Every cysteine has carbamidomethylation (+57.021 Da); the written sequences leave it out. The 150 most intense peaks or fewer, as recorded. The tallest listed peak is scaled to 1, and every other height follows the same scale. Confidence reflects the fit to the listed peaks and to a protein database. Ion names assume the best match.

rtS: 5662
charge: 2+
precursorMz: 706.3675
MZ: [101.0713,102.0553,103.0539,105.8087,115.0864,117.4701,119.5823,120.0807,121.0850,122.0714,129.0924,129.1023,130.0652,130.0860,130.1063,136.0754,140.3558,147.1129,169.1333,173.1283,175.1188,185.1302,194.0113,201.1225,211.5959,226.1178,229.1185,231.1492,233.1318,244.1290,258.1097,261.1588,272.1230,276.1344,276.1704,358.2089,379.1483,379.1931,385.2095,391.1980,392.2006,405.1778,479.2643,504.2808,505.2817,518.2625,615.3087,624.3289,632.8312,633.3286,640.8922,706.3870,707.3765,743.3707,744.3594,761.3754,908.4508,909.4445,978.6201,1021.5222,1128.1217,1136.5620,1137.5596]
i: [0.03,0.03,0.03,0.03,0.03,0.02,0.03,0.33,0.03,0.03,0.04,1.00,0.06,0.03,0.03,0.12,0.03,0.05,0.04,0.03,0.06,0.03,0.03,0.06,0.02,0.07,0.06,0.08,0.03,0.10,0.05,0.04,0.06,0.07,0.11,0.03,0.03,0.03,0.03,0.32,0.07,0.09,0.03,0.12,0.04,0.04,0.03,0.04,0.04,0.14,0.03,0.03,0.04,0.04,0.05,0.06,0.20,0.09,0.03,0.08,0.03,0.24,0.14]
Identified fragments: 101.0713 [Q immonium], 102.0553 [E immonium], 120.0807 [F immonium], 121.0850 [F immonium 13C], 129.1023 [y1-H2O], 130.0860 [y1-NH3], 130.1063 [y1-H2O 13C], 147.1129 [y1], 201.1225 [internal DI-CO], 226.1178 [y2-H2O], 229.1185 [internal DI], 244.1290 [y2], 258.1097 [internal QE], 261.1588 [internal IF], 276.1344 [internal FQ], 276.1704 [b2], 391.1980 [b3], 392.2006 [b3 13C], 405.1778 [internal FQE], 504.2808 [b4], 505.2817 [b4 13C], 518.2625 [internal IFQE], 615.3087 [y5-H2O], 632.8312 [y10++], 633.3286 [y5], 743.3707 [y6-H2O], 744.3594 [y6-NH3], 761.3754 [y6], 908.4508 [b7], 1136.5620 [y9], 1137.5596 [y9 13C]
Putative IDs:
* FKDIFQEIFD(-18.01)K (very likely)
Mods: dehydration on D10
Formula: C69H98N14O18
Calculated mass: 1410.7184 Da
Matched intensity: 74%
Bonds covered: 9 of 10
Protein: Isocitrate dehydrogenase [NADP], mitochondrial (IDH2, P48735)
Protein's organism: Homo sapiens
Measured neutral mass: 1410.720 Da

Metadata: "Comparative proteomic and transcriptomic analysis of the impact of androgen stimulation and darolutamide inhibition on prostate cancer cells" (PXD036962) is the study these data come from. The sample originates from Homo sapiens. Experimental condition: strain: VCaP; material: prostate cancer cell line. Digestion enzyme: trypsin. Setup: Q Exactive Plus, HCD.